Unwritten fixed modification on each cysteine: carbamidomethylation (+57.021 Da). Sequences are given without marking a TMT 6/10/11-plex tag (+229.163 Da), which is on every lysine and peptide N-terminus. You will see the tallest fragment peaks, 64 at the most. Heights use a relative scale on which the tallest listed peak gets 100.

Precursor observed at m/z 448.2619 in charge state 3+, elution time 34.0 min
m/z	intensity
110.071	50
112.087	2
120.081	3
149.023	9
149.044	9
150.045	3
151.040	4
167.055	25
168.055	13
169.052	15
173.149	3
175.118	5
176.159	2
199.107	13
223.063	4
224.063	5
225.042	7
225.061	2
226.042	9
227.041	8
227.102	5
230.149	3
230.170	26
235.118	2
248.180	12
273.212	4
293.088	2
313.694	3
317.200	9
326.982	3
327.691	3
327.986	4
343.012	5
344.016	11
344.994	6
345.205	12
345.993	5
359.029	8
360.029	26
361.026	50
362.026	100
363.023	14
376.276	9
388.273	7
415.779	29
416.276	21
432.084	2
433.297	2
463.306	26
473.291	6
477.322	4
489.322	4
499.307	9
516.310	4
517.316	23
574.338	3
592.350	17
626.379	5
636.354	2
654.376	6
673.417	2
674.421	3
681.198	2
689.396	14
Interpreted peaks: y1 (376.276) | y2 (463.306) | y3 (592.350) | y4 (689.396) | y4++ (345.205) | b1 (317.200) | b2 (416.276) | b3 (517.316) | b4 (654.376) | b4++ (327.691) | y3-H2O (574.338) | b3-H2O (499.307) | a2 (388.273) | a3 (489.322) | a4 (626.379) | H immonium (110.071) | tag ion (230.170)
Putative peptide: SVTHPESK
Assignment confidence: firm
Alternative assignments: none
Molecular formula: C53[13C]8H101N13[15N]2O18; Calculated monoisotopic mass: 1341.7658 Da; Measured neutral mass: 1341.764 Da; Specificity: one end was not made by the enzyme

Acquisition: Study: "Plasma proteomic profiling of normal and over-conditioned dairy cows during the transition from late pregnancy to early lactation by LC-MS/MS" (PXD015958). Sample source (organism): Bos taurus. Experimental condition: strain: Holstein; material: blood plasma. Digestion enzyme: trypsin. Mass spectrometer used: Q Exactive Plus.